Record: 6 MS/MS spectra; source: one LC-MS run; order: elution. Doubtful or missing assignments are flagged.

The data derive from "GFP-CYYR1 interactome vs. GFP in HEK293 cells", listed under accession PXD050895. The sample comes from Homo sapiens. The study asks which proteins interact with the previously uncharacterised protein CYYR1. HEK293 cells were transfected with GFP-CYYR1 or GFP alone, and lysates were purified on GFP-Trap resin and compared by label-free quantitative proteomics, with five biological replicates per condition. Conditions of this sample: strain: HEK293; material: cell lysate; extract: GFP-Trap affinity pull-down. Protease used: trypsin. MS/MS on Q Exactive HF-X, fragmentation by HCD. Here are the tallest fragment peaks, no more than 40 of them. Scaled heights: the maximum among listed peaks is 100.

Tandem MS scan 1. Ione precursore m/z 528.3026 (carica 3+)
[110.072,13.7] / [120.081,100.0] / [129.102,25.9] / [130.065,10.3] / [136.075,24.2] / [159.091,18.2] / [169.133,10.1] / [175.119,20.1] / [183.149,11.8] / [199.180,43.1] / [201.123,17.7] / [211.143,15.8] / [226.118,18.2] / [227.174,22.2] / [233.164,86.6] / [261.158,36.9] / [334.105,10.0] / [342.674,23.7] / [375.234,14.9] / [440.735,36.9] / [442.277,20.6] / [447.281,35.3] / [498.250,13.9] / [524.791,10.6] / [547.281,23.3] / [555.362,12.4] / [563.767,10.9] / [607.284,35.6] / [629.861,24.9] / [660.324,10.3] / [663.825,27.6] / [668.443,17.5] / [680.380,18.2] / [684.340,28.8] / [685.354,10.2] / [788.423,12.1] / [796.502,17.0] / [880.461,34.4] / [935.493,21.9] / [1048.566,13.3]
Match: none found

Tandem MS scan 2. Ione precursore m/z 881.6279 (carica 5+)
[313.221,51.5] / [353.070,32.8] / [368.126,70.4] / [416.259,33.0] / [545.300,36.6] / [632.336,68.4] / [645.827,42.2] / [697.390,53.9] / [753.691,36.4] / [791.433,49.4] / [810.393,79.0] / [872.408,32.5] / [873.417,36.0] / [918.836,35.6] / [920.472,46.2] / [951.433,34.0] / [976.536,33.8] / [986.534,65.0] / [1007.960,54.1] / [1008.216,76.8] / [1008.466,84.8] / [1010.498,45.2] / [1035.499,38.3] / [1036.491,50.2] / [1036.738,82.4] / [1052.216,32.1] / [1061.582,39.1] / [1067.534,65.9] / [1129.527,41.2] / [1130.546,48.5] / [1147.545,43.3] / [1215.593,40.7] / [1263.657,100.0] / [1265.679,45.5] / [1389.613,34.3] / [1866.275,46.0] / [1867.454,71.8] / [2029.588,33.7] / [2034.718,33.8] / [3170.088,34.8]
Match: no confident match

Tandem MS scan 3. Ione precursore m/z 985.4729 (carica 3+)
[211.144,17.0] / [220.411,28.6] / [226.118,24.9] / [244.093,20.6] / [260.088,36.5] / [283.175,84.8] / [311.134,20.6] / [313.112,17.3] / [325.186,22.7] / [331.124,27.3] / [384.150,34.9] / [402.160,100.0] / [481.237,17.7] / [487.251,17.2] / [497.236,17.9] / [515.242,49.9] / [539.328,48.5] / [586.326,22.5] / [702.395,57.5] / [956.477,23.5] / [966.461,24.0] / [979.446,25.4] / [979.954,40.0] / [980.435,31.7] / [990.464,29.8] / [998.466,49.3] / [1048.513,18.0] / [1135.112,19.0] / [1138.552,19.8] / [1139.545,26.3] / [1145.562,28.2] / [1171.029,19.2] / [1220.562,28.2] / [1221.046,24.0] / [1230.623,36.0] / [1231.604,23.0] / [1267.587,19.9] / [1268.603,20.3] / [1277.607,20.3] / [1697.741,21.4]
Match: unknown

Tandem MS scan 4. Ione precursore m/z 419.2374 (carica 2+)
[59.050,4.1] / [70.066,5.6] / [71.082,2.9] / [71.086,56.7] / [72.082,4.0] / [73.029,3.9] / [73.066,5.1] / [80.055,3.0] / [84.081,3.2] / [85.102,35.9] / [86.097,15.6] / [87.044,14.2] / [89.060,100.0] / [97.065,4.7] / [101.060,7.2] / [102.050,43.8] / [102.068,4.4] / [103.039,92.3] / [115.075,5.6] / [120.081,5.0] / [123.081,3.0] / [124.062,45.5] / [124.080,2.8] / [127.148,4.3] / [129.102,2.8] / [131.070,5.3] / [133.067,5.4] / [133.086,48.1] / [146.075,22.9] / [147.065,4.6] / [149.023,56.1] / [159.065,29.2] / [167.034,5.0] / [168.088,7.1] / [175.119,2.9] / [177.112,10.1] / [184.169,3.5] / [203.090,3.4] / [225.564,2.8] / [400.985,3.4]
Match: unassigned

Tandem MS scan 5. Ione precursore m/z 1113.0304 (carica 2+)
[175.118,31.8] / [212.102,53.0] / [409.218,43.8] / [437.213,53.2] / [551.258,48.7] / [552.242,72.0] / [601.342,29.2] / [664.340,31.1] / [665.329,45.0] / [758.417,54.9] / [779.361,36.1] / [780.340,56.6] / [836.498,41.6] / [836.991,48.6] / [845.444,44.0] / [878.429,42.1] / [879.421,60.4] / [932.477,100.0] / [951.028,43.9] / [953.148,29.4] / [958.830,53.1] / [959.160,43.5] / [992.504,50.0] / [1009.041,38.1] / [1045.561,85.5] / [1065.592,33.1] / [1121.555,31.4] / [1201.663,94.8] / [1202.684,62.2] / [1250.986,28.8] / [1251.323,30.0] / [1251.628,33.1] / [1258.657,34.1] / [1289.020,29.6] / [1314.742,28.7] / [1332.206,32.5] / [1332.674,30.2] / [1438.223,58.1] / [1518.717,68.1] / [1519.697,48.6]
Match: unidentified

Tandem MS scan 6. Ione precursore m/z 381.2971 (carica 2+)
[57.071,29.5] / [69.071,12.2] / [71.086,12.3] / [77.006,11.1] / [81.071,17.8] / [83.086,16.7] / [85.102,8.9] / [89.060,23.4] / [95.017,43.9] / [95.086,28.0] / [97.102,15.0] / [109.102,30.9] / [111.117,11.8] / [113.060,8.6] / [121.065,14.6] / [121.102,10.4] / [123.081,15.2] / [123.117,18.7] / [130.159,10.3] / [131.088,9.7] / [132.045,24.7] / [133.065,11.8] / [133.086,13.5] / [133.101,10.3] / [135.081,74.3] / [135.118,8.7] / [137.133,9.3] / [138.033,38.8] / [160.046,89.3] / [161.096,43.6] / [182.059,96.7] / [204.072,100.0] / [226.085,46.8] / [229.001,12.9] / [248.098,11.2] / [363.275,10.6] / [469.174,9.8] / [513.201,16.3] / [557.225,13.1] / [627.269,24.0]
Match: not identified